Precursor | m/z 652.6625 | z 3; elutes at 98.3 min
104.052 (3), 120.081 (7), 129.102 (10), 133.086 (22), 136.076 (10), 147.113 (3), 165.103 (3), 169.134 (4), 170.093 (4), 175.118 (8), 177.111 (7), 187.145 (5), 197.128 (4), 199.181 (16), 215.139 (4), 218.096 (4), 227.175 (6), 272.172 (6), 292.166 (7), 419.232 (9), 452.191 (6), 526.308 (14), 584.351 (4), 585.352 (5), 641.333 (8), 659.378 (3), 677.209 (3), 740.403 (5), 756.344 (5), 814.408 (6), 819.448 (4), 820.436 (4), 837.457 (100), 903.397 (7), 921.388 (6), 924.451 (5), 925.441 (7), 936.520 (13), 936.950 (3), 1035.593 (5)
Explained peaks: y(1) +R (175.118) | y(4) +THI (526.308) | y(5) +D (641.333) | y(6) +V (740.403) | y(7) +P (837.457) | y(7) 2+ (419.232) | y(8) +V (936.520) | y(9) +V (1035.593) | b(8) (921.388) | y(7)-H2O (819.448) | y(7)-NH3 (820.436) | b(7)-H2O (756.344) | a(2) (227.175) | VP-CO internal (169.134) | VP internal (197.128) | M immonium (104.052)
Ranked matches:
#1 (+27.99)-LLDTDTSM(+15.99)VVPVDTHIR [0.35]
#2 LLDTDTS(+27.99)M(+15.99)VVPVDTHIR [0.20]
#3 LLDT(+27.99)DTSM(+15.99)VVPVDTHIR [0.20]
#4 LLDTDT(+27.99)SM(+15.99)VVPVDTHIR [0.15]
Protein: Cytochrome c oxidase subunit 2 (COX2, P00410); Position in protein: 160-176; Taxon: Saccharomyces cerevisiae; Precursor neutral mass: 1954.966 Da

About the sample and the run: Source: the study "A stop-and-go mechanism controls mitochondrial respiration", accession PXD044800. Source organism: Saccharomyces cerevisiae. Sample details: material: mitochondria. The digestion used trypsin. Data were collected on Orbitrap Exploris 480.